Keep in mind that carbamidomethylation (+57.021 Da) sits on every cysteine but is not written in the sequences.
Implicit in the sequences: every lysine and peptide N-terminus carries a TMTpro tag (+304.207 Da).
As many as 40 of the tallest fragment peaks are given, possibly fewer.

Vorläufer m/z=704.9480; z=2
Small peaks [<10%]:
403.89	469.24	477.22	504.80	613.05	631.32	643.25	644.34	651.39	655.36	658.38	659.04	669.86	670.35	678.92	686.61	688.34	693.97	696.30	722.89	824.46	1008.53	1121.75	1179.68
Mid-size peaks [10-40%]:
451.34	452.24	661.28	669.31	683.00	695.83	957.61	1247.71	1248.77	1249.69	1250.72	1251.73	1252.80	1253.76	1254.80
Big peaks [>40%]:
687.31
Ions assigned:
957.61: y9
452.24: b1 +F
824.46: b5
1008.53: b7 +IA
1121.75: b8 +L
695.83: p-H2O++
ID: FATTVIALLR
Confidence: fairly confident
Chemical formula: C60[13C]7H114N14[15N]2O16; Monoisotopic mass: 1407.8774 Da; Precursor error: +2.9 ppm; Share of listed intensity explained: 12%; Bond coverage: 4 of 9; Taxon: Streptomyces formicae; Neutral mass: 1407.881 Da

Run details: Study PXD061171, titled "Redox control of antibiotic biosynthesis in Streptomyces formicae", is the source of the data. The sample was obtained from Streptomyces formicae. Sample conditions: material: whole-cell biomass; medium: SFM agar; time: 5 days growth. Digestion enzyme: trypsin. Mass spectrometer Orbitrap Eclipse, fragmentation CID. Expect fragment mass errors of up to 0.5 m/z.